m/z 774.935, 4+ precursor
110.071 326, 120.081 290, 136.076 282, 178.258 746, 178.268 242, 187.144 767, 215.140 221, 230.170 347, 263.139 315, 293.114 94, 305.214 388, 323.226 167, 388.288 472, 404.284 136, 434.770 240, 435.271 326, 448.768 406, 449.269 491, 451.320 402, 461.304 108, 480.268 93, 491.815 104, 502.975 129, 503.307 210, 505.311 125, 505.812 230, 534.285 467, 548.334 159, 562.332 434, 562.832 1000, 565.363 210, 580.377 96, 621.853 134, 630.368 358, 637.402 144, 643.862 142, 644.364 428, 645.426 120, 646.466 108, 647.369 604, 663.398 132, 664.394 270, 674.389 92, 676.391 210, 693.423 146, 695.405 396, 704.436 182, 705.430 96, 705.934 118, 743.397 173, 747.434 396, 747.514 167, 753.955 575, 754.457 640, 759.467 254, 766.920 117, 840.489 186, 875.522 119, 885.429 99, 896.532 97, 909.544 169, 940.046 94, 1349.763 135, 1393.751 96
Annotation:
| m/z | ion |
|---|---|
| 110.071 | imm. H |
| 120.081 | imm. F |
| 136.076 | imm. Y |
| 187.144 | a2 |
| 215.140 | b2 |
| 305.214 | intact tag |
| 451.320 | y1 |
| 502.975 | y7³⁺ |
| 503.307 | y7³⁺ isotope |
| 548.334 | y2-NH3 |
| 565.363 | y2 |
| 676.391 | y3-NH3 |
| 693.423 | y3 |
| 695.405 | internal-FK[+304.2071]D |
| 705.430 | y6²⁺ |
| 705.934 | y6²⁺ isotope |
| 753.955 | y7²⁺ |
| 754.457 | y7²⁺ isotope |
| 840.489 | y4 |
| 909.544 | b5 |
Possible sequences: {"TIFK[+304.2071]DFYELEPHK[+304.2071]FQNK[+304.2071]": "very likely, 90%"}
Modified residues: a TMTpro tag on K4, a TMTpro tag on K13 and a TMTpro tag on K17
Calculated monoisotopic mass: 3095.7266 Da
Explained intensity: 35%
Bonds covered: 8 of 16
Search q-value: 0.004
Observed mass: 3095.711 Da

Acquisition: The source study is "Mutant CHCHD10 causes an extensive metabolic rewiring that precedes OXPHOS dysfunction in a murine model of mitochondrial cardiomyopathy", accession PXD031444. The sample originates from Mus musculus. Sample conditions: material: heart. Proteolytic enzyme: trypsin. MS2 spectra: HCD, acquired on Orbitrap Fusion Lumos.